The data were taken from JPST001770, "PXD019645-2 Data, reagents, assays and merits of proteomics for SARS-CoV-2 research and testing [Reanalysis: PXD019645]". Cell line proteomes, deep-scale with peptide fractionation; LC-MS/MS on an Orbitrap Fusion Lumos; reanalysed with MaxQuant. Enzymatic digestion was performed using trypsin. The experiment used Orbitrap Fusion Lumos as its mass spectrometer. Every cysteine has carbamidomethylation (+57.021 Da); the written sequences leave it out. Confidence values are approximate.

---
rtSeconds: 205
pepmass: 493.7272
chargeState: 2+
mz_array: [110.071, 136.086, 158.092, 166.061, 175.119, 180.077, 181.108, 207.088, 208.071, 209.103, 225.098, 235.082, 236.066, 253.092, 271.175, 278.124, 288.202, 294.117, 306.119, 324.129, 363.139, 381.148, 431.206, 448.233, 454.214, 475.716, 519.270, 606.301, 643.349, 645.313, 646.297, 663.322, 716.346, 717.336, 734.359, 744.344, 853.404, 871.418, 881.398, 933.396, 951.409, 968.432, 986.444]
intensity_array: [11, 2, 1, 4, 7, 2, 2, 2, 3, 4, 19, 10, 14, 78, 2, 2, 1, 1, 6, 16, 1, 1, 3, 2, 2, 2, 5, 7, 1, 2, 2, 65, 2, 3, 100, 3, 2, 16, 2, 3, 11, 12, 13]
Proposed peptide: DHAGSACLR (prob. 0.99)
Mods: only the fixed ones | Formula: C38H63N15O14S | Matched intensity: 85% | Bonds covered: 8 of 8 | Stretches of unproven order: none
Ions assigned: immonium H at 110.07, y1-NH3 at 158.09, y1 at 175.12, internal-HA-CO at 181.11, internal-HA at 209.10, a2 at 225.10, b2-H2O at 235.08, b2 at 253.09, y2-NH3 at 271.18, y2 at 288.20, b3-H2O at 306.12, b3 at 324.13, b4-H2O at 363.14, b4 at 381.15, y3-NH3 at 431.21, y3 at 448.23, y4 at 519.27, y5 at 606.30, y6-H2O at 645.31, y6-NH3 at 646.30, y6 at 663.32, y7-H2O at 716.35, y7-NH3 at 717.34, y7 at 734.36, y8-H2O at 853.40, y8 at 871.42, precursor at 986.44